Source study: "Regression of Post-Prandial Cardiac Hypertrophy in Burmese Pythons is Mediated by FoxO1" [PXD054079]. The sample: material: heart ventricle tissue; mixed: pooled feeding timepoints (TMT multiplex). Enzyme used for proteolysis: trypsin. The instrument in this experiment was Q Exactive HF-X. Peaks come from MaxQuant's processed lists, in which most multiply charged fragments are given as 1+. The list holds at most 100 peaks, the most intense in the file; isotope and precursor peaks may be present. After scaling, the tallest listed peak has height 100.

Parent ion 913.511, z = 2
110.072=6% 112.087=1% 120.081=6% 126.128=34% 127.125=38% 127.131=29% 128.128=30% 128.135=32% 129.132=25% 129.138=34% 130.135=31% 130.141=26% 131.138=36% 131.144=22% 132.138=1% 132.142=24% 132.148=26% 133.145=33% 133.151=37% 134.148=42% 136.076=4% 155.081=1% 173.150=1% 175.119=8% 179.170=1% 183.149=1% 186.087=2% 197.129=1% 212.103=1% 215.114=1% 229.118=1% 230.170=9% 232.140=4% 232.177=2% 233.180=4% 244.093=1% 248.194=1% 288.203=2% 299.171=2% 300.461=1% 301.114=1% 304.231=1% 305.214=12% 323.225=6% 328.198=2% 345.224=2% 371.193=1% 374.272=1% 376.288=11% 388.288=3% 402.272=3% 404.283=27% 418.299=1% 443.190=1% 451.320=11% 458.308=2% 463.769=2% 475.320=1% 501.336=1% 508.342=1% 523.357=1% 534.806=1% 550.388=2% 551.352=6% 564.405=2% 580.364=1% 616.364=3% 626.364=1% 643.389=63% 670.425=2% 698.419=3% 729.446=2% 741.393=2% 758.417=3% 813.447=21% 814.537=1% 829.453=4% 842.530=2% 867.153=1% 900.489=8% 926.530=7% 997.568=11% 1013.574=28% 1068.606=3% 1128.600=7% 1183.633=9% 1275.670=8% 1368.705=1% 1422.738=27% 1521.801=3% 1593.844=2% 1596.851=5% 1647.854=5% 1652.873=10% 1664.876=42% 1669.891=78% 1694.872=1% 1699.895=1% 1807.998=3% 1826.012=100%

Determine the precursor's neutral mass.
1825.007 Da. Working: subtract the proton mass 1.00728 from the m/z, then multiply by 2.

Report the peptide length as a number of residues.
14 residues.

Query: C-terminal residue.
Arginine [R].

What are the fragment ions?
mz,ion
175.119,y1
232.140,y2
345.224,y3
458.308,y4
643.389,y6
758.417,y7
829.453,y8
900.489,y9
1013.574,y10
1128.600,y11
1275.670,y12
1422.738,y13
404.283,b1
551.352,b2
698.419,b3
813.447,b4
926.530,b5
997.568,b6
1068.606,b7
1183.633,b8
1368.705,b10
215.114,y2-NH3
328.198,y3-NH3
626.364,y6-NH3
741.393,y7-NH3
376.288,a1
523.357,a2
670.425,a3
1826.012,parent
186.087,GQ internal
229.118,DI internal
244.093,ADG internal
299.171,GQL internal
301.114,DGQ internal
371.193,DIAA internal
112.087,imm. R-NH3
120.081,imm. F
305.214,whole tag
126.128,reporter
127.125,reporter
127.131,reporter
128.128,reporter
128.135,reporter
129.132,reporter
129.138,reporter
130.135,reporter
130.141,reporter
131.138,reporter
131.144,reporter
132.138,reporter
132.142,reporter
132.148,reporter
133.145,reporter
133.151,reporter
134.148,reporter

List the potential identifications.
* [+304.2071]-VFFDIAADGQLLGR [confident]

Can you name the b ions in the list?
b1, b2, b3, b4, b5, b6, b7, b8 and b10.